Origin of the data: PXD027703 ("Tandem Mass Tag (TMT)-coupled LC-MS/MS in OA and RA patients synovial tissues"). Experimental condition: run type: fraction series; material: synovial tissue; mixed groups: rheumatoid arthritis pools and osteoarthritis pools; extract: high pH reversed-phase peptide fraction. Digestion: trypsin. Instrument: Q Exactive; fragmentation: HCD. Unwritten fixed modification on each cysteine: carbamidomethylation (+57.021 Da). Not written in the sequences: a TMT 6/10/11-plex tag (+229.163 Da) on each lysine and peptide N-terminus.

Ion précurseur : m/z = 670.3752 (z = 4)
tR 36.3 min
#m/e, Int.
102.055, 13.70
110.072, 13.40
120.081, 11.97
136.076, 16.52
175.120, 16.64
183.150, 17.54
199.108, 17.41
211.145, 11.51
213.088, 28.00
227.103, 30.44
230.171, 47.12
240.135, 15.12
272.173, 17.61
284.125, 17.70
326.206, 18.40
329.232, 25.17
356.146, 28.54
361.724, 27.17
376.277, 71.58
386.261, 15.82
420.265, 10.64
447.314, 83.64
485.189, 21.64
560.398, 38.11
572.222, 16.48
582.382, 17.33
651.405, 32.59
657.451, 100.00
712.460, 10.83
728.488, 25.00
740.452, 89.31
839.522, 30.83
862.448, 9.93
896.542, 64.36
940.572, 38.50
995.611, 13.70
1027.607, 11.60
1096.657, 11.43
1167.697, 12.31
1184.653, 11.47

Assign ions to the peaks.
376.277 [y1+ +K], 447.314 [y2+ +A], 560.398 [y3+ +L], 657.451 [y4+ +P], 329.232 [y4++], 728.488 [y5+ +A], 940.572 [y7+ +PD], 1027.607 [y8+ +S], 386.261 [b2+ +VG], 582.382 [b4+ +PV], 740.452 [b6+ +SA], 839.522 [b7+ +V], 896.542 [b8+ +G], 995.611 [b9+ +V], 1096.657 [b10+ +T], 1167.697 [b11+ +A], 651.405 [b5-H2O+], 712.460 [a6+], 183.150 [int PL-CO], 199.108 [int PE-CO], 211.145 [int PL], 213.088 [int PD], 227.103 [int PE], 284.125 [int PDA], 356.146 [int PEE], 485.189 [int PEEE], 572.222 [int PEEES], 102.055 [imm E], 230.171 [tag ion]

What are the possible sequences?
1) VGPVSAVGVTAPEEESPDAPLAK 0.99

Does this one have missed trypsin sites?
It has none.

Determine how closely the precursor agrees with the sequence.
The calculated m/z comes out at 670.3718, for an error of +5.1 ppm.

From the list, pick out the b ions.
b2, b4, b6, b7, b8, b9, b10 and b11.

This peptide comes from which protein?
Tenascin-X (TNXB, P22105), residues 2172 to 2194.